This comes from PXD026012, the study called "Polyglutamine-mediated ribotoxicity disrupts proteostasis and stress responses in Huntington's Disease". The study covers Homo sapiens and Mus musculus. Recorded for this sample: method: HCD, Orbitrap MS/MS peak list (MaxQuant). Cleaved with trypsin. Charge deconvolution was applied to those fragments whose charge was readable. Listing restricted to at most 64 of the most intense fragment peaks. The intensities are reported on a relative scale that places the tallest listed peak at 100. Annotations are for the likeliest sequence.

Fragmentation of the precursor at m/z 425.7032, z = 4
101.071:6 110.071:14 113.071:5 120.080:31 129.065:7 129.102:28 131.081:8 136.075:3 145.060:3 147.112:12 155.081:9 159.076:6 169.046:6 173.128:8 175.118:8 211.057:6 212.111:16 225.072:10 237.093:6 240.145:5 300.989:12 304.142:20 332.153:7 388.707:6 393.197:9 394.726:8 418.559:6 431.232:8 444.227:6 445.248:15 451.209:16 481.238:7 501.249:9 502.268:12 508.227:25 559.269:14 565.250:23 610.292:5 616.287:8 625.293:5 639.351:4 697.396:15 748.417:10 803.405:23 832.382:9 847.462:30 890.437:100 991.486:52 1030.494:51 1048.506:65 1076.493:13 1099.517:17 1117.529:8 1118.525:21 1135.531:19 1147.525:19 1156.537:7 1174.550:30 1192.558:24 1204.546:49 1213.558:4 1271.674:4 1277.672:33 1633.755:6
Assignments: immonium F (120.080), int. GT-CO (131.081), int. GS (145.060), int. GT (159.076), y1 (175.118), b2-CH4SO (240.145), b2 (304.142), y7-H2O^2 (393.197), b3 (451.209), b4 (508.227), y11-H2O^2 (559.269), b5 (565.250), y13-H2O^2 (616.287), y13^2 (625.293), y7 (803.405), y8 (890.437), y9 (991.486), y10-H2O (1030.494), y10 (1048.506), y11-H2O (1117.529), y11 (1135.531), y12-H2O (1174.550), y12 (1192.558)
Interpretation: RM(ox)FGGSGTSSRPSSNR
Posterior probability: 99%
Other candidates: none found
Modified residues: oxidation on M2
Chemical formula: C66H110N26O25S
Theoretical neutral mass: 1698.7856 Da
Matched intensity: 54%
Cleavages seen: 9 of 15
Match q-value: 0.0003
Precursor neutral mass: 1698.784 Da
Residues whose order the peaks leave open: R1-M2, S10-N15